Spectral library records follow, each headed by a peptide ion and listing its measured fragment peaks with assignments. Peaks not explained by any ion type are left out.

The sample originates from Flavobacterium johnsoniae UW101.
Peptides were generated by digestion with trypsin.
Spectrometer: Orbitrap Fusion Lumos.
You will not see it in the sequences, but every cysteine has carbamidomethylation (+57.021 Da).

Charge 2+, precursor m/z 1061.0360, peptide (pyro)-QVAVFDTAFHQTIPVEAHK
169.133 (11) "internal PV-CO"
197.127 (17) "internal PV"
209.102 (27) "internal AH"
254.149 (19) "a3"
266.124 (13) "internal HQ"
266.160 (32) "y2-H2O"
282.144 (28) "b3"
284.171 (52) "y2"
285.134 (16) "internal FH"
326.170 (25) "internal PVE"
346.138 (14) "internal FDT-H2O"
353.217 (46) "a4"
355.207 (22) "y3"
362.169 (15) "internal VFD"
364.148 (9) "internal FDT"
381.212 (76) "b4"
397.207 (17) "internal PVEA"
484.249 (17) "y4"
528.279 (20) "b5"
534.265 (34) "internal PVEAH"
662.359 (21) "y6-H2O"
680.369 (100) "y6"
726.343 (23) "b7-H2O"
744.353 (13) "b7"
793.454 (15) "y7"
797.378 (28) "b8-H2O"
815.391 (10) "b8"
894.496 (22) "y8"
1099.516 (20) "b10"
1159.611 (28) "y10"
1227.577 (15) "b11"
1228.576 (17) "b11 isotope"
1310.615 (24) "b12-H2O"
1328.616 (24) "b12"
1423.683 (31) "b13-H2O"
1441.703 (19) "b13"
1593.803 (12) "y14"
Confidence: 99%

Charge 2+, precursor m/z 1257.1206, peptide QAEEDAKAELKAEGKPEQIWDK
200.102 (10) "b2"
262.138 (13) "y2"
311.134 (10) "b3-H2O"
312.117 (19) "b3-NH3"
355.161 (28) "internal PEQ"
440.176 (9) "b4-H2O"
448.217 (46) "y3"
468.242 (19) "internal PEQI"
555.200 (17) "b5-H2O"
556.188 (10) "b5-NH3"
561.299 (18) "y4"
626.238 (16) "b6-H2O"
672.333 (13) "y5-NH3"
689.358 (15) "y5"
754.333 (11) "b7-H2O"
769.346 (19) "internal PEQIWD"
826.352 (14) "b8-NH3"
915.452 (100) "y7"
955.396 (19) "b9-NH3"
971.017 (13) "y17^2+"
971.523 (20) "y17^2+ isotope"
972.415 (14) "b9"
1043.542 (15) "y8"
1100.568 (27) "y9"
1175.554 (13) "b21-NH3^2+"
1229.617 (13) "y10"
1248.111 (31) "precursor-H2O^2+"
1267.622 (12) "b12-NH3"
1300.644 (21) "y11"
1428.731 (26) "y12"
1541.810 (22) "y13"
1581.771 (15) "b15-NH3"
1598.796 (16) "b15"
1741.900 (25) "y15"
Confidence: 99%

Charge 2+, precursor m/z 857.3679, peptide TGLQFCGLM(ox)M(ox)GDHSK
159.075 (38) "b2"
234.144 (42) "y2"
254.148 (23) "b3-H2O"
272.159 (100) "b3"
299.171 (21) "internal GLQ"
353.192 (24) "y3-H2O"
371.202 (79) "y3"
382.207 (11) "b4-H2O"
397.146 (14) "internal GDHS"
400.217 (49) "b4"
543.251 (37) "y5"
547.288 (12) "b5"
626.286 (39) "y6-CH4SO"
672.275 (15) "y6-H2O"
690.286 (35) "y6"
773.321 (60) "y7-CH4SO"
837.321 (27) "y7"
886.403 (20) "y8-CH4SO"
943.424 (90) "y9-CH4SO"
1007.424 (26) "y9"
1103.454 (88) "y10-CH4SO"
1167.453 (35) "y10"
1250.521 (77) "y11-CH4SO"
1314.525 (32) "y11"
Confidence: 99%